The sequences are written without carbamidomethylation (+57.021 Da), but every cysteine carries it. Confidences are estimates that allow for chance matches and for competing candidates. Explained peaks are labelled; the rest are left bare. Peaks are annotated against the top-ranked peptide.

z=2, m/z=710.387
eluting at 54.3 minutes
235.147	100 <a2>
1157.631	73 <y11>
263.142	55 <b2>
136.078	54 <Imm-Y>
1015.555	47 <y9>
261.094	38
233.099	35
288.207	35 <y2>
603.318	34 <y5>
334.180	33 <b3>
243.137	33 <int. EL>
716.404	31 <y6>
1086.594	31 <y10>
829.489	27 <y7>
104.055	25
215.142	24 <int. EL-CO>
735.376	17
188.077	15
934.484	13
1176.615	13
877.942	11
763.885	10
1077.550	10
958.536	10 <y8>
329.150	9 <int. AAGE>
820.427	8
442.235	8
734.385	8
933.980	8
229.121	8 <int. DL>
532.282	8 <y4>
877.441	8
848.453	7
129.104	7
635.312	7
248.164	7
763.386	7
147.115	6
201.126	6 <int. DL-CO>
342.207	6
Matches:
1. YVAAGELIAEDLR - 0.99
Modifications: none; Elemental formula: C63H102N16O21; Share of listed intensity explained: 69%; Bonds covered: 9 of 12; Protein match: Toxic anion resistance protein (RAK27_13155, A0AAW9JS43); Protein's organism: Carnobacterium maltaromaticum; Neutral mass: 1418.759 Da; Stretches of unproven order: Y1-V2, E10-D11, L12-R13

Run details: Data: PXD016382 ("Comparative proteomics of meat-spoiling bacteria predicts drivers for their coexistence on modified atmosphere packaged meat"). The sample: material: bacterial cells; medium: meat simulation medium; time: exponential growth phase. Proteins were cut into peptides with trypsin. Note that the data were acquired on Q Exactive HF-X with HCD fragmentation.